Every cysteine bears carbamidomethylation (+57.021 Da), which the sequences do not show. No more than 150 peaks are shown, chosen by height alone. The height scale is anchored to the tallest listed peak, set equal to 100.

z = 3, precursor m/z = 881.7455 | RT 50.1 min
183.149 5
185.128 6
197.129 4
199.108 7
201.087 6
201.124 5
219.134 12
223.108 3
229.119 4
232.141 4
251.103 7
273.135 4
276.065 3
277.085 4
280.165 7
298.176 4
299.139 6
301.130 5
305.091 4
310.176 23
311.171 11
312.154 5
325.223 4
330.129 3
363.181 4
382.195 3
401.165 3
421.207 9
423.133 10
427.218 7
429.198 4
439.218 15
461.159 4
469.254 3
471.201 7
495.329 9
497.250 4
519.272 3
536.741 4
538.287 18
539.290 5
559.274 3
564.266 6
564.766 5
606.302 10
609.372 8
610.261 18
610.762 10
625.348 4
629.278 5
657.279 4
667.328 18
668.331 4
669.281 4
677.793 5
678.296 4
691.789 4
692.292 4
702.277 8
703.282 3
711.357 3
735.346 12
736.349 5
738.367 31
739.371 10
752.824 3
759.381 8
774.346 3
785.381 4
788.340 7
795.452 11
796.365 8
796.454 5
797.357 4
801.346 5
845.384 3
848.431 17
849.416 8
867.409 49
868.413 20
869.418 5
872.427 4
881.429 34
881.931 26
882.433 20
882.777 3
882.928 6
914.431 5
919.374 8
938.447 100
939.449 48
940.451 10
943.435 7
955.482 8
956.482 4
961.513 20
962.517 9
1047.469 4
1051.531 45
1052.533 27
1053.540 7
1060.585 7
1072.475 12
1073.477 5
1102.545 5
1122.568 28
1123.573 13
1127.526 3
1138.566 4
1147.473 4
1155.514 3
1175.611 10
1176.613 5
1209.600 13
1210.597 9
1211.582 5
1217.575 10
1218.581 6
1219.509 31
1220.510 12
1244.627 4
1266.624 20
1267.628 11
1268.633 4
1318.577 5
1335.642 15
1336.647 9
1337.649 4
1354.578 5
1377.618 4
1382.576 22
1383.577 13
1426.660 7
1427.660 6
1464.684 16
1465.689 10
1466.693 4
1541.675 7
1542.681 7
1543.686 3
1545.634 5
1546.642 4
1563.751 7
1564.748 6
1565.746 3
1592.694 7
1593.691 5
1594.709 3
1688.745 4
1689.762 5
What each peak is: 310.18 y2 +YK, 439.22 y3 +E, 538.29 y4 +V, 667.33 y5 +E, 738.37 y6 +A, 867.41 y7 +E, 938.45 y8 +A, 1051.53 y9 +L, 1122.57 y10 +A, 1209.60 y11 +S, 1266.62 y12 +G, 1426.66 y13 +C, 1541.68 y14 +D, 1688.75 y15 +F, 495.33 b5, 609.37 b6 +N, 795.45 b7 +W, 955.48 b8 +C, 1102.55 b9 +F, 1217.58 b10 +D, 1377.62 b11 +C, 1592.69 b14 +GSA, 421.21 y3-H2O, 752.82 b13-NH3^2, 788.34 b14-NH3^2, 185.13 int(AL), 197.13 int(PV), 201.09 int(AE), 201.12 int(EV-CO), 229.12 int(EV), 273.14 int(NW-CO), 276.07 int(DC), 301.13 int(NW), 305.09 int(CGS), 311.17 int(PVN), 325.22 int(KPV), 330.13 int(EAE), 401.17 int(AEAE), 423.13 int(CFD), 429.20 int(EAEV), 461.16 int(NWC), 497.25 int(PVNW), 657.28 int(PVNWC), 539.29 y4 13C, 668.33 y5 13C, 739.37 y6 13C, 796.45 b7 13C, 868.41 y7 13C, 869.42 y7 13C2, 939.45 y8 13C, 940.45 y8 13C2, 956.48 b8 13C, 1052.53 y9 13C, 1053.54 y9 13C2, 1123.57 y10 13C, 1210.60 y11 13C, 1218.58 b10 13C, 1267.63 y12 13C, 1268.63 y12 13C2, 1427.66 y13 13C, 1542.68 y14 13C, 1543.69 y14 13C2, 1593.69 b14 13C, 1689.76 y15 13C
Leading candidate: GLKPVNWCFDCGSALAEAEVEYK
Estimated probability: 0.99
Mods: only the fixed ones
Calculated mass: 2642.2145 Da
Precursor error: +0.1 ppm
Bond coverage: 17 of 22
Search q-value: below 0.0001
Source protein: Isoleucine--tRNA ligase (ileS, Q0K7A0)
Position in protein: 186-208
Organism: Cupriavidus necator
Neutral mass: 2642.215 Da
Stretches of unproven order: G1-V5, Y22-K23
Another precursor seems to contribute: MTTHPVEFEM(+15.99)YYSL (2+), giving 219.13 y2, 382.20 y3, 471.20 b4, 692.29 y5, 796.37 b7, 943.44 b8, 1072.48 b9, 1219.51 b10, 1382.58 b11, 1545.63 b12

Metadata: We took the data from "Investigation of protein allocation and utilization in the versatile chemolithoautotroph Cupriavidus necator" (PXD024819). Sample from Cupriavidus necator H16. Conditions of this sample: strain: H16 (DSM 428); genome: GCA_000009285.2; material: whole cells; setting: chemostat steady state; medium: minimal medium, ammonium limitation (fructose carbon source); dilution rate: 0.20 per hour. The sample was digested using trypsin. Instrument = Q Exactive HF; fragmentation = HCD.